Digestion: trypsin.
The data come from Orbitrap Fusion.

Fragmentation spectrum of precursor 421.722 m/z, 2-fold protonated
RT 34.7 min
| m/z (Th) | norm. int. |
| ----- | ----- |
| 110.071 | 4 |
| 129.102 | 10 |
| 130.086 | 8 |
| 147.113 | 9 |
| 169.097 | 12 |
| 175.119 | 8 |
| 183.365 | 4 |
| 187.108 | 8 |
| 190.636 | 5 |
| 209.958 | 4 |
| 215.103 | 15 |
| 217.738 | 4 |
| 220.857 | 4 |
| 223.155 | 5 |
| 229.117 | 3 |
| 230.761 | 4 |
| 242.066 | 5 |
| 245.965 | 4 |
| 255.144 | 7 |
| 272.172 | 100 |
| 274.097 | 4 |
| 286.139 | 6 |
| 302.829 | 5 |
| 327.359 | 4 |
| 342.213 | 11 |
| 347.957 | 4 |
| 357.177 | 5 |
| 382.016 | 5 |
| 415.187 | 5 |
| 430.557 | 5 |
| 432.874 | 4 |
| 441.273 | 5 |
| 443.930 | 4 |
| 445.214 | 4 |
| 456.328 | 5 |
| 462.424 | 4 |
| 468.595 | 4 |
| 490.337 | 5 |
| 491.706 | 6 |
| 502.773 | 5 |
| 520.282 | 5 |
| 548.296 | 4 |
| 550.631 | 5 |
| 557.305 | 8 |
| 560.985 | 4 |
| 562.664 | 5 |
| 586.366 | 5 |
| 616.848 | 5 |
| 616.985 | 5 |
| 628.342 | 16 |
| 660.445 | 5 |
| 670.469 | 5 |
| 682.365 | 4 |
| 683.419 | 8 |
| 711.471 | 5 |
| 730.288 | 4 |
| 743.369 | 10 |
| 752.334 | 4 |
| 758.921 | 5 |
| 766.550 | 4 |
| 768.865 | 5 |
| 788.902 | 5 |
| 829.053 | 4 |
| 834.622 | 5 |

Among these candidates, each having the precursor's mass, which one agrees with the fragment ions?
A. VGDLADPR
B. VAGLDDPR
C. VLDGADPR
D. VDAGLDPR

The peptide is VDAGLDPR (D). b and y ions matched to peaks: 3 for A, 3 for B, 3 for C and 7 for D.

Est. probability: 99%
Peak labels: y1 (175.119), a2 (187.108), b2 (215.103), y2-NH3 (255.144), y2 (272.172), b3 (286.139), internal DAGL (357.177), y5 (557.305), y6 (628.342), y7 (743.369)